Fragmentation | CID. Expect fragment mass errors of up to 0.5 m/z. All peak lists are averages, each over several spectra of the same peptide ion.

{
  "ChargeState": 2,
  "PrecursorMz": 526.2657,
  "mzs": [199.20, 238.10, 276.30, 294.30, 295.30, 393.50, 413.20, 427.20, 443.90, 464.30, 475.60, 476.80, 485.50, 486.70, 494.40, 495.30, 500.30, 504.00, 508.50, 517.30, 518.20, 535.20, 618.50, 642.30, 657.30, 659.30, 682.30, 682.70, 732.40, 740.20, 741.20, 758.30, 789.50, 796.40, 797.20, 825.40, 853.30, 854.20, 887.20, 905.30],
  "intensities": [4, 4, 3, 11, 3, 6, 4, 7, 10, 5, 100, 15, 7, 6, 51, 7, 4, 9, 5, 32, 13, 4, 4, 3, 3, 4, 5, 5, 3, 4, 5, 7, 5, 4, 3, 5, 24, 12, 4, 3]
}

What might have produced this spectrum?
* TPGNM(+15.99)AAVFK (99%)

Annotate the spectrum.
y9++ = 475.60, y8 = 853.30, y8 iso1 = 854.20, y2 = 294.30, b8 = 758.30, y8++ = 427.20, b8-NH3 = 741.20, y6 = 682.30, y4 = 464.30, y7 = 796.40, b3-H2O = 238.10, b7 = 659.30, b2 = 199.20, y5 = 535.20, b5-NH3 = 500.30, b9 = 905.30, b7-NH3 = 642.30, y2-H2O = 276.30

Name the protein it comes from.
Putative glutamine amidotransferase YafJ (yafJ, Q47147), residues 148 to 157.

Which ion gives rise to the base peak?
That peak, m/z 475.60, is y9++: the last 9 residues (PGNMAAVFK), charge 2+.

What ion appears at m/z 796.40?
The peak at m/z 796.40 is y7: the last 7 residues (NMAAVFK), charge 1+.